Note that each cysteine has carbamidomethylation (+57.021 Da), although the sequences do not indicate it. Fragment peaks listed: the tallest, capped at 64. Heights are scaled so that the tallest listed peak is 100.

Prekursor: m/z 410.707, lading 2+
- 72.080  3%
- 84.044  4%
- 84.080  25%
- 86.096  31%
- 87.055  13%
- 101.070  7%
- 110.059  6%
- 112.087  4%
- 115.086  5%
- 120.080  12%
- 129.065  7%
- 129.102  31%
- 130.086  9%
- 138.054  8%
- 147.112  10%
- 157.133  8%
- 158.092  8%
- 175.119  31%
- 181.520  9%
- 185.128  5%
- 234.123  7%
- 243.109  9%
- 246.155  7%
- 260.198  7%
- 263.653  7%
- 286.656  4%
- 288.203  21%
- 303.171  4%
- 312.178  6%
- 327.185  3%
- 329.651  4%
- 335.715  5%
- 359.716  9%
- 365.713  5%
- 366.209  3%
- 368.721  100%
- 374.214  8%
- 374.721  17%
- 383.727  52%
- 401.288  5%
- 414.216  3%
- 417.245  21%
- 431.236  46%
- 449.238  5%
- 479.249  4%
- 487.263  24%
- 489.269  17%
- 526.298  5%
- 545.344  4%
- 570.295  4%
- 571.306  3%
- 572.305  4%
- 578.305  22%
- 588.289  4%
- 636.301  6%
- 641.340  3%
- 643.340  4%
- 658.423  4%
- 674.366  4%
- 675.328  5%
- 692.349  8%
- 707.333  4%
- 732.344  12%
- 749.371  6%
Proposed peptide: AGNFGQAR [99%]
Modified residues: none; Elemental formula: C34H53N13O11; Calculated mass: 819.3987 Da; Share of listed intensity explained: 28%; Cleavages seen: 7 of 7; From protein: Chlorophyll a-b binding protein, chloroplastic (KIW84_020096, A0A9D4Y8R9); Residues: 27-34; Measured neutral mass: 819.399 Da
Matched peaks: immonium Q-NH3 84.04 | immonium N 87.06 | a2 101.07 | immonium R-NH3 112.09 | immonium F 120.08 | b2 129.07 | y1-NH3 158.09 | y1 175.12 | b3 243.11 | y2 246.16 | y3 374.21 | y4 431.24 | y5 578.31 | y6-NH3 675.33 | y6 692.35 | y7-NH3 732.34 | y7 749.37

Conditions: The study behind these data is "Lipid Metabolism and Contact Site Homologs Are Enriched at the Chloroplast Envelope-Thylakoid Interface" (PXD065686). Taxon: Lathyrus oleraceus. Recorded for this sample: material: chloroplast membrane fraction; extract: sucrose gradient membrane fraction, in-gel tryptic digest. Proteolysis was carried out with trypsin. Instrument for these spectra: Orbitrap Eclipse.